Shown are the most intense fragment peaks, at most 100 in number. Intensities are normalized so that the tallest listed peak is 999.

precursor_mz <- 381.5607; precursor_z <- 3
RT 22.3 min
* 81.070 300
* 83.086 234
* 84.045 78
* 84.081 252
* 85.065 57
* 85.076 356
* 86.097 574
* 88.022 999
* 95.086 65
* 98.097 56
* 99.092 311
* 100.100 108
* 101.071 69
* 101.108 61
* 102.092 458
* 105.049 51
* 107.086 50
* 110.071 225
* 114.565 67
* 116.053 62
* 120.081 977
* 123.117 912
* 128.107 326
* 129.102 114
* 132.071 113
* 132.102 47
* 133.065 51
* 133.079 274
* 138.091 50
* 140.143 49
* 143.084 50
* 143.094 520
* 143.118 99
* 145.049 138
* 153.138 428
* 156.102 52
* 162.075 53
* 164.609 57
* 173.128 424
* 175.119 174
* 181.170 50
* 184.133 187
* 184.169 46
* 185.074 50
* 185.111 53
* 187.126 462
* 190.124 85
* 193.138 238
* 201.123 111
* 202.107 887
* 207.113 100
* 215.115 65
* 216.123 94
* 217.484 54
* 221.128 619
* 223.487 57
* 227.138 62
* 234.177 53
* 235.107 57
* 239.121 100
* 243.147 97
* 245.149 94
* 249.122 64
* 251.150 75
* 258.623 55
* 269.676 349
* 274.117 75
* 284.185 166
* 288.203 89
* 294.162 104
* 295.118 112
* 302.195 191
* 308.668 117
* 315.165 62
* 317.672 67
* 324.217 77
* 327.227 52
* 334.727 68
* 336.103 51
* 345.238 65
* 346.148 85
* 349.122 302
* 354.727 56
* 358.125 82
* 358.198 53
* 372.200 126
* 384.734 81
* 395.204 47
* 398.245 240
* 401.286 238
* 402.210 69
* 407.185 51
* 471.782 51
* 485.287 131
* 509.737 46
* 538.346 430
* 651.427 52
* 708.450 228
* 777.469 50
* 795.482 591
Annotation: y1 at 175.119, y2 at 288.203, y3 at 401.286, y4 at 538.346, y4^2 at 269.676, y5 at 651.427, y6 at 708.450, y6^2 at 354.727, y7 at 795.482, y7^2 at 398.245, y8^2 at 471.782, b2 at 201.123, y7-18 at 777.469, a2 at 173.128, int(SGIH) at 395.204, imm. L/I at 86.097, imm. H at 110.071, imm. F at 120.081
Potential peptides:
1) VTFSGIHLLR [0.99]
Theoretical neutral mass: 1141.6608 Da | Explained intensity: 28% | Bond coverage: 8 of 9 | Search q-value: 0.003 | Protein's organism: Homo sapiens | Neutral mass: 1141.660 Da

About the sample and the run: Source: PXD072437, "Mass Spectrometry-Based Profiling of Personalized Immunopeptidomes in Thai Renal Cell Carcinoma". Taxonomy: Homo sapiens. Sample details: material: kidney tumour tissue; clinical group: renal cell carcinoma; extract: HLA class I immunopeptides (W6/32 immunoprecipitation); fraction: 6. These are peptides measured without any protease digest. Data acquired on Q Exactive HF.